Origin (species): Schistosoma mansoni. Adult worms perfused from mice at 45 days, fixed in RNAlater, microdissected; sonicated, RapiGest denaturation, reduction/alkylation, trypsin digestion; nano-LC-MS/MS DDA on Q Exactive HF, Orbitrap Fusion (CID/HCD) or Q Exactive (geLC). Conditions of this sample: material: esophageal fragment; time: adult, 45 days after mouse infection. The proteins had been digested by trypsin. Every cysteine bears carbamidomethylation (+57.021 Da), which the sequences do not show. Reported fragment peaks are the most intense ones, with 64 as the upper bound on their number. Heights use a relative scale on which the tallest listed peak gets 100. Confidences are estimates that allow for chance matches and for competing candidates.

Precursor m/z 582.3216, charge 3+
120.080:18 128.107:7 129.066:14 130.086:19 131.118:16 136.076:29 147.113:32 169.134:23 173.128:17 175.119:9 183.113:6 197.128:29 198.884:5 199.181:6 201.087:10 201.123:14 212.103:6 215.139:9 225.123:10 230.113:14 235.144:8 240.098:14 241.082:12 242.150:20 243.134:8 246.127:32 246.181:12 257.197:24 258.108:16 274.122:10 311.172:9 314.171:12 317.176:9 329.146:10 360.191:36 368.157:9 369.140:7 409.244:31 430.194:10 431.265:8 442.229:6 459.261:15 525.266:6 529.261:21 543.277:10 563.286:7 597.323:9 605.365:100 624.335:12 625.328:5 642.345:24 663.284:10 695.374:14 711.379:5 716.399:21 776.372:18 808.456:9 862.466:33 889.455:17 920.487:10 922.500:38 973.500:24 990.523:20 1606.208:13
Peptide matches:
1. VTQAELIQEQPVYVK (99%)
Modified residues: none
Elemental formula: C79H129N19O25
Precursor mass error: +1.3 ppm
Share of listed intensity explained: 65%
Bonds covered: 9 of 14
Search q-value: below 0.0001
Taxon: Schistosoma mansoni
Observed mass: 1743.943 Da
Fragment matches: 147.113: y1, 246.181: y2, 409.244: y3, 605.365: y5, 862.466: y7, 990.523: y8, 201.123: b2, 529.261: b5, 642.345: b6, 130.086: y1-NH3, 716.399: y6-NH3, 973.500: y8-NH3, 183.113: b2-H2O, 311.172: b3-H2O, 624.335: b6-H2O, 173.128: a2, 169.134: internal PV-CO, 197.128: internal PV, 201.087: internal AE, 212.103: internal TQ-H2O, 215.139: internal EL-CO, 225.123: internal EL-H2O, 230.113: internal TQ, 240.098: internal QE-H2O, 242.150: internal IQ, 243.134: internal EL, 258.108: internal QE, 314.171: internal AEL, 329.146: internal QAE, 360.191: internal PVY, 430.194: internal TQAE, 442.229: internal QAEL, 459.261: internal PVYV, 136.076: imm Y